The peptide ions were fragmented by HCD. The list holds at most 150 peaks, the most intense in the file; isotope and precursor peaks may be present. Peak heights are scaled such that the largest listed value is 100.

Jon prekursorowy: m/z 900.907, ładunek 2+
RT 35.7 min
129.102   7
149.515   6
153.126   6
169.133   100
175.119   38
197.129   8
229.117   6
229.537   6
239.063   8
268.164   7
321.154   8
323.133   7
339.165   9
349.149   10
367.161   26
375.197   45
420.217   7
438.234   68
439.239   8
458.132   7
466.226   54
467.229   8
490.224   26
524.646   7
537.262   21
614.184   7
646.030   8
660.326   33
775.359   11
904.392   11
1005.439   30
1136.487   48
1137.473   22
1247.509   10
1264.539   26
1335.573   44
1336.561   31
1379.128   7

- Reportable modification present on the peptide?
  Yes, the peptide has cyclisation to pyroglutamate on the N-terminus.

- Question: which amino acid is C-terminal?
  Residue: arginine (R).

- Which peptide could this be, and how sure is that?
  [-17.0265]-QGTPVAQMTEDAVDAER (confident)

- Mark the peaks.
  169.133 internal PV-CO | 175.119 y1 | 197.129 internal PV | 268.164 internal PVA | 339.165 a4 | 349.149 b4-H2O | 367.161 b4 | 375.197 y3 | 438.234 a5 | 439.239 a5 isotope | 466.226 b5 | 467.229 b5 isotope | 490.224 y4 | 537.262 b6 | 660.326 y6 | 775.359 y7 | 904.392 y8 | 1005.439 y9 | 1136.487 y10 | 1247.509 y11-NH3 | 1264.539 y11 | 1335.573 y12

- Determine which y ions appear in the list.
  y1, y3, y4, y6, y7, y8, y9, y10, y11 and y12.

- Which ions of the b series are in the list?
  b4, b5 and b6.

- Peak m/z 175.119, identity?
  At m/z 175.119: y1, corresponding to the last residue (R), charge 1+.